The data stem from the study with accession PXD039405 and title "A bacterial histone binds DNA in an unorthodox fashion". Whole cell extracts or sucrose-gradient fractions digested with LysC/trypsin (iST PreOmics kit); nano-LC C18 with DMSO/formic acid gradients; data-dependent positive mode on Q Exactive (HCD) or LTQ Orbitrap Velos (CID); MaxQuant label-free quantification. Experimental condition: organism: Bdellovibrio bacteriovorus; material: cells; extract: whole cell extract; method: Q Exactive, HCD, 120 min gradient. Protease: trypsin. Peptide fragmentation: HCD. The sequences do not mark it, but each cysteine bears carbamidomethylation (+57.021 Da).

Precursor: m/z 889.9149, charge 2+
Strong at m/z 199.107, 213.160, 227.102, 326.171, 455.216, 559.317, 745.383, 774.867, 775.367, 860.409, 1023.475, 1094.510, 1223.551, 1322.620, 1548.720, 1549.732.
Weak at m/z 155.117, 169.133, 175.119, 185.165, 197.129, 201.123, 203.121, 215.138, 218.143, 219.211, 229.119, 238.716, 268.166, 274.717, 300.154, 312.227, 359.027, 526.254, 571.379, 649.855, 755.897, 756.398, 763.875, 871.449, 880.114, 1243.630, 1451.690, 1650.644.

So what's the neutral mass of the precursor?
Mass (neutral) 1777.815 Da, computed as (m/z − 1.00728) × 2.

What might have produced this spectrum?
1) VMPEVEAYDADLEAAR 99%

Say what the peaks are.
y1 at 175.119 | y5 at 559.317 | y7 at 745.383 | y8 at 860.409 | y9 at 1023.475 | y10 at 1094.510 | y11 at 1223.551 | y12 at 1322.620 | y14 at 1548.720 | y14 2+ at 774.867 | a2 at 203.121 | internal-PE-CO at 199.107 | internal-EV-CO at 201.123 | internal-PE at 227.102 | internal-EV at 229.119 | internal-VEA at 300.154 | internal-PEV at 326.171 | internal-PEVE at 455.216 | y14 2+ 13C at 775.367 | y14 13C at 1549.732

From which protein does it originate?
Uncharacterized protein (Bd3641, Q6MHB0, Bdellovibrio bacteriovorus), residues 61 to 76.

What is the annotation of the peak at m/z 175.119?
The signal at m/z 175.119 corresponds to y1, namely the last residue (R), charge 1+.

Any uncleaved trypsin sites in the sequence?
None present.